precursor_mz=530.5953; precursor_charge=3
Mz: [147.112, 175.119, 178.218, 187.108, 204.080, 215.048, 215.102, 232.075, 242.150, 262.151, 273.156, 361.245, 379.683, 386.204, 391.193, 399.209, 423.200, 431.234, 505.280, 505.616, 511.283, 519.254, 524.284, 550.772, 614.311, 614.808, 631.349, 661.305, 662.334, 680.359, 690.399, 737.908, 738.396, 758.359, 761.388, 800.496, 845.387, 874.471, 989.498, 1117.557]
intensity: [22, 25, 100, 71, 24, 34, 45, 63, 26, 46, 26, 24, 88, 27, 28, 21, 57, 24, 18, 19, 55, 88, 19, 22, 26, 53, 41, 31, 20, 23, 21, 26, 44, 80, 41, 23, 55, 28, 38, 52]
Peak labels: 175.12 y1+, 262.15 y2+, 391.19 y3+, 519.25 y4+, 761.39 y5+, 874.47 y6+, 989.50 y7+, 1117.56 y8+, 232.08 b2+, 550.77 y8-NH3++, 614.31 y9-H2O++, 204.08 a2+
Candidate: AC(cam)LQQDLK(gg)QESR
Confidence: confident
Mass error: +0.8 ppm
Matched intensity: 31%
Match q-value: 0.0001
Source protein: Chromodomain-helicase-DNA-binding protein 1-like (CHD1L, Q86WJ1)
Protein positions: 134-145
Taxon: Homo sapiens
Precursor neutral mass: 1588.764 Da
Order not shown by the fragments: A1-C2, L3-Q4

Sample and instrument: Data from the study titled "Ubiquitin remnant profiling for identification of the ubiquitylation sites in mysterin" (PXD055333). Sample origin: Homo sapiens. Conditions of this sample: strain: HEK293T; material: cells; genotype: mysterin RING finger and ATPase mutant (H4014N/K2426A/K2775A) overexpression; extract: K-ε-GG ubiquitin remnant peptide enrichment. The protein sample was treated with trypsin for digestion. Which instrument and fragmentation? Orbitrap Fusion Lumos and HCD.